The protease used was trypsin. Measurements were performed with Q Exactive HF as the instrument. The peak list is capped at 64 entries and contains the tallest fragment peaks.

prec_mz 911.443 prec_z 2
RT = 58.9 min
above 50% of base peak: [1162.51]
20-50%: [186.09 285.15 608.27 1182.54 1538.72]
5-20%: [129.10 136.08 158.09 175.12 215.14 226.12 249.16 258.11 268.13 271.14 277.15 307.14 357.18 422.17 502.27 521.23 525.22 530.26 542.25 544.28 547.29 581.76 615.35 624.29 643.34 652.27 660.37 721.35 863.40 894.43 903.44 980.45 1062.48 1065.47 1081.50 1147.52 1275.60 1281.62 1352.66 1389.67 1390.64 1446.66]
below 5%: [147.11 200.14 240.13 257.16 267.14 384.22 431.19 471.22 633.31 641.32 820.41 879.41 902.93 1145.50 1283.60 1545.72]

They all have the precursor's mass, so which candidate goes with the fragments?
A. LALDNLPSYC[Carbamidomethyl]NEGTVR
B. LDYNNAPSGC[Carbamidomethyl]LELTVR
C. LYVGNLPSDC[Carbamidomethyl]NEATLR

Answer: C

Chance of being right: 0.99
Assignments: [(136.08, "imm. Y"), (158.09, "y1-NH3"), (175.12, "y1"), (249.16, "a2"), (271.14, "VGN internal"), (277.15, "b2"), (384.22, "VGNL internal"), (530.26, "b5-NH3"), (547.29, "b5"), (581.76, "y10^2+"), (643.34, "b6-NH3"), (660.37, "b6"), (863.40, "y7"), (902.93, "prec-NH3^2+"), (1065.47, "y9"), (1145.50, "y10-NH3"), (1162.51, "y10"), (1275.60, "y11"), (1446.66, "y13"), (1545.72, "y14")]
Probably mixed in: NAVGEAVTTC[Carbamidomethyl]VISVDC[Carbamidomethyl]K [z=2] - y1 147.11, b2 186.09, b3 285.15, y2 307.14, y3 422.17, b5 471.22, y4 521.23, b6 542.25, y5 608.27, b7 641.32, y6 721.35, y8 980.45, y9 1081.50, y10 1182.54, y11 1281.62, y14 1538.72